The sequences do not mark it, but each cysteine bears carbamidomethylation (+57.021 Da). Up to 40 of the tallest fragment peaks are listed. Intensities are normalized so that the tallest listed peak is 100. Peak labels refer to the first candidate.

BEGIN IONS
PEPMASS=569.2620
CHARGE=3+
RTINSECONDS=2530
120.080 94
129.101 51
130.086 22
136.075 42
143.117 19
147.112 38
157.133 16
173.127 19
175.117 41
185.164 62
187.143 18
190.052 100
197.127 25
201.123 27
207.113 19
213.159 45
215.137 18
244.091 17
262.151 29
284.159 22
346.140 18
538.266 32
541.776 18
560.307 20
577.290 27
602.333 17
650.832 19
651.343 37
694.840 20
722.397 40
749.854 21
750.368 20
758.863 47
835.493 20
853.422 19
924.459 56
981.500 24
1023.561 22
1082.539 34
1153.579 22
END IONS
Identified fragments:
- y1 +R, 175.12
- y2 +S, 262.15
- y4 +FE, 538.27
- y5 +L, 651.34
- y8 +SDK, 981.50
- y9 +T, 1082.54
- y9++, 541.78
- y10 +A, 1153.58
- y10++, 577.29
- y11++ +F, 650.83
- y13++ +ES, 758.86
- b1 +(ac)-M(ox), 190.05
- y13-H2O++, 749.85
- immonium F, 120.08
Interpretation: (ac)-M(ox)ESFATSDKLFESR
ID confidence: 0.99
Modifications: acetylation on the N-terminus and oxidation on M1
Molecular formula: C73H112N18O27S
Calculated mass: 1704.7665 Da
Explained intensity: 43%
Bonds covered: 9 of 13
Species: Caenorhabditis elegans
Neutral mass: 1704.764 Da
Order taken from the database: E2-S3, S7-K9, F11-E12

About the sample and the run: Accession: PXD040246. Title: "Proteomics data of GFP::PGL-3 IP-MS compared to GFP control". In terms of species, the sample is from Caenorhabditis elegans. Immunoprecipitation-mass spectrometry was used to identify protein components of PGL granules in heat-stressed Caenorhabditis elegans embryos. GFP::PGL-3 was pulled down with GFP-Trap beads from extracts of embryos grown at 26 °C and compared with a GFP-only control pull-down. Experimental condition: material: embryos; treatment: heat stress (26 °C); extract: GFP-Trap immunoprecipitation. Digestion enzyme: trypsin. The fragmentation method was HCD, and the measurements were made on Orbitrap Exploris 480.